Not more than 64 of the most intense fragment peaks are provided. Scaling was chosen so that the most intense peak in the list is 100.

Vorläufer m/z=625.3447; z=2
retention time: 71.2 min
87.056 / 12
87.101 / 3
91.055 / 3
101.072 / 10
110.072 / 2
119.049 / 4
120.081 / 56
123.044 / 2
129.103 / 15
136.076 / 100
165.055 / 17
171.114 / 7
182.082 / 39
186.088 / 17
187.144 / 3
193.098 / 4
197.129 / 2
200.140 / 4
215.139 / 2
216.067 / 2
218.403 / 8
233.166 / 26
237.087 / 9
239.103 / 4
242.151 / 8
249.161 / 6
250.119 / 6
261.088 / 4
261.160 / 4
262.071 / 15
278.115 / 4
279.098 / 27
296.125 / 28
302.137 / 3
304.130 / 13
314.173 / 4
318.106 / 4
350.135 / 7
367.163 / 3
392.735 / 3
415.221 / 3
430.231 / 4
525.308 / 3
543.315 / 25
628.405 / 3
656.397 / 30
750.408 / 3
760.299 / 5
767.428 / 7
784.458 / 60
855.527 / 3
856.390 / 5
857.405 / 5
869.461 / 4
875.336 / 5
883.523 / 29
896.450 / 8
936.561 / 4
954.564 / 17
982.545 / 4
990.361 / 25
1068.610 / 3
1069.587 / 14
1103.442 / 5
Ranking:
1. KTAELLQVANY	99%
Modified residues: none
Monoisotopic mass: 1248.6714 Da
Share of listed intensity explained: 61%
Bond coverage: 7 of 10
Organism: Homo sapiens
Neutral mass: 1248.675 Da
Peak labels: imm. N = 87.056 | imm. Q = 101.072 | imm. Y = 136.076 | internal VA = 171.114 | y1 = 182.082 | internal AN = 186.088 | internal LQ = 242.151 | y2-H2O = 278.115 | y2-NH3 = 279.098 | y2 = 296.125 | internal TAE = 302.137 | internal AEL = 314.173 | y3-NH3 = 350.135 | y3 = 367.163 | b7(2+) = 392.735 | internal TAEL = 415.221 | b4 = 430.231 | b5-H2O = 525.308 | b5 = 543.315 | a6 = 628.405 | b6 = 656.397 | b7-NH3 = 767.428 | b7 = 784.458 | a8 = 855.527 | b8 = 883.523 | b9-H2O = 936.561 | b9 = 954.564 | b10 = 1068.610

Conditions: The sample comes from Homo sapiens. Sample details: extract: MHC class I immunoprecipitated peptides. Protease digestion: not performed. Measurements were performed with orbitrap as the instrument.